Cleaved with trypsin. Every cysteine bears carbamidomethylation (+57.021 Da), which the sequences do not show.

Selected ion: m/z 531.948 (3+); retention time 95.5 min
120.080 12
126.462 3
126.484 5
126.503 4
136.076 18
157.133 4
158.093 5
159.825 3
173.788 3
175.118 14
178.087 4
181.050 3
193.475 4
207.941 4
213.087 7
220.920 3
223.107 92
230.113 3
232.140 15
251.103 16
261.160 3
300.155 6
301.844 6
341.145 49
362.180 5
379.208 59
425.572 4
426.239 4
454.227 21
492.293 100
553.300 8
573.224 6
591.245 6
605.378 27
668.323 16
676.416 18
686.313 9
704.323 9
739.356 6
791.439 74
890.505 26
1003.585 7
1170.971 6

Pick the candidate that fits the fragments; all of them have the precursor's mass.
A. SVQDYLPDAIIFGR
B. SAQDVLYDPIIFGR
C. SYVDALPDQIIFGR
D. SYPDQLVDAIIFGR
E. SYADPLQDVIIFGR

D, namely SYPDQLVDAIIFGR. Count the b and y ions that match: 7 for A, 5 for B, 6 for C, 12 for D and 6 for E.

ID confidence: confident, 99%
Peaks accounted for: imm. F (120.080), imm. Y (136.076), y_1-NH3 (158.093), y_1 (175.118), PD internal (213.087), a_2 (223.107), y_2 (232.140), b_2 (251.103), IF internal (261.160), DAI internal (300.155), PDQ internal (341.145), y_3-NH3 (362.180), y_3 (379.208), PDQL internal (454.227), y_4 (492.293), PDQLV internal (553.300), b_5-H2O (573.224), b_5 (591.245), y_5 (605.378), PDQLVD internal (668.323), y_6 (676.416), b_6-H2O (686.313), b_6 (704.323), y_7 (791.439), y_8 (890.505), y_9 (1003.585)